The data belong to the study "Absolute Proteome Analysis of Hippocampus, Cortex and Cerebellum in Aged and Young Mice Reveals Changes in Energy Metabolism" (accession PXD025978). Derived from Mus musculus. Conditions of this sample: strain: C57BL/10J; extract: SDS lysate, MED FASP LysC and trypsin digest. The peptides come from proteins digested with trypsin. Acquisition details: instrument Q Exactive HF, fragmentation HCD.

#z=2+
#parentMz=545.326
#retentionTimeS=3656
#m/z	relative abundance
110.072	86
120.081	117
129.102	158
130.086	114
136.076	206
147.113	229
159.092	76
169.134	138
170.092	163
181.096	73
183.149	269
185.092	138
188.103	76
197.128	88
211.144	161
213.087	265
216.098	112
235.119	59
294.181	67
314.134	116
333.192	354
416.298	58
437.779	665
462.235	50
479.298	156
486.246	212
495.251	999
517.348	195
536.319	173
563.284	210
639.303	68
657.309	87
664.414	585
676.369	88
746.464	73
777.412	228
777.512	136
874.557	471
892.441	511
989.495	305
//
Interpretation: GGTPLFTLRK
Confidence in the match: almost certain, 99%
Modifications: none | Explained intensity: 37% | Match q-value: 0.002 | Taxon: Mus musculus | Observed mass: 1088.637 Da
Identified fragments:
  147.11 y1 +K
  416.30 y3 +LR
  517.35 y4 +T
  664.41 y5 +F
  874.56 y7 +PL
  437.78 y7 2+
  216.10 b3 +GGT
  129.10 y1-H2O
  130.09 y1-NH3
  479.30 y8-H2O 2+
  188.10 a3
  536.32 prec-H2O 2+
  120.08 imm(F)